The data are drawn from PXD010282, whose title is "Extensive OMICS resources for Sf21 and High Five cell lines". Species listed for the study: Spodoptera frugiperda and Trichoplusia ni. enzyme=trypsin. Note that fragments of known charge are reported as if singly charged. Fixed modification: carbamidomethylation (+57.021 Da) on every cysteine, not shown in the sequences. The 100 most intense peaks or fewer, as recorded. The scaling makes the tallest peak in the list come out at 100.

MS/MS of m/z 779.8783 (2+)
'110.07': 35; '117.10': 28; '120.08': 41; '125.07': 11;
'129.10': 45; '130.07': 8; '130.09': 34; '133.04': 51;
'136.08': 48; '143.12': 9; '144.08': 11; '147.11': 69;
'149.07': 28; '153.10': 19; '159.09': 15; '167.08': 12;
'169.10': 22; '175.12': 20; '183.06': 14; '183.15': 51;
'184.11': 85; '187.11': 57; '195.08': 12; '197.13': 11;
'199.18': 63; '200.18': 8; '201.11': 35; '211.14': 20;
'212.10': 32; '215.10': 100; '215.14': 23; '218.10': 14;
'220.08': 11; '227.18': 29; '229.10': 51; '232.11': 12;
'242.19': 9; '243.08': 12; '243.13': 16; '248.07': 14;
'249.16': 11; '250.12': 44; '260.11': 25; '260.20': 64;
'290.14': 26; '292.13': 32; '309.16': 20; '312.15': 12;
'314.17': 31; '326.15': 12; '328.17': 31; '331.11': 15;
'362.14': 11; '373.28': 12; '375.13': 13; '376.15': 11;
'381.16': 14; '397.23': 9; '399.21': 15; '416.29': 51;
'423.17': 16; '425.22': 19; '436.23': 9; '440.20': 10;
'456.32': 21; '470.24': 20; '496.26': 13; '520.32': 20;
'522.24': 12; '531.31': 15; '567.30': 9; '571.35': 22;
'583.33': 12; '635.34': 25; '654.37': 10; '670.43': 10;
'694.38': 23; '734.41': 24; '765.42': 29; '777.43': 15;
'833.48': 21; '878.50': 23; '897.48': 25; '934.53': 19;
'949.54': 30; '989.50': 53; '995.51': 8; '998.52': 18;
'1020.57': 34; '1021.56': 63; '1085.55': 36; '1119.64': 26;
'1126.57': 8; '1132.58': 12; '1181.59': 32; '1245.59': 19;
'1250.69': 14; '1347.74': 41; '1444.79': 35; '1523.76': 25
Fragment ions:
ion	m/z
y1 +K	147.11
y2 +L	260.20
y3 +L	373.28
y4 +M[+15.9949]	520.32
y5 +D	635.34
y6 +V	734.41
y7 +Y	897.48
y8 +T	998.52
y9 +S	1085.55
y10 +C	1245.59
b2 +VD	215.10
b3 +V	314.17
y1-H2O	129.10
y1-NH3	130.09
y2-H2O	242.19
y4-CH4SO	456.32
y5-CH4SO	571.35
y7-CH4SO	833.48
y9-CH4SO	1021.56
y10-CH4SO	1181.59
a2	187.11
internal-VDM[+15.9949]	362.14
internal-DVC	375.13
internal-DM[+15.9949]L	376.15
immonium C(cam)	133.04
immonium Y	136.08
ID: VDVCSTYVDM[+15.9949]LLK (very high)
Mods: oxidation on M10 | Error: +0.1 ppm | Bonds covered: 11 of 12 | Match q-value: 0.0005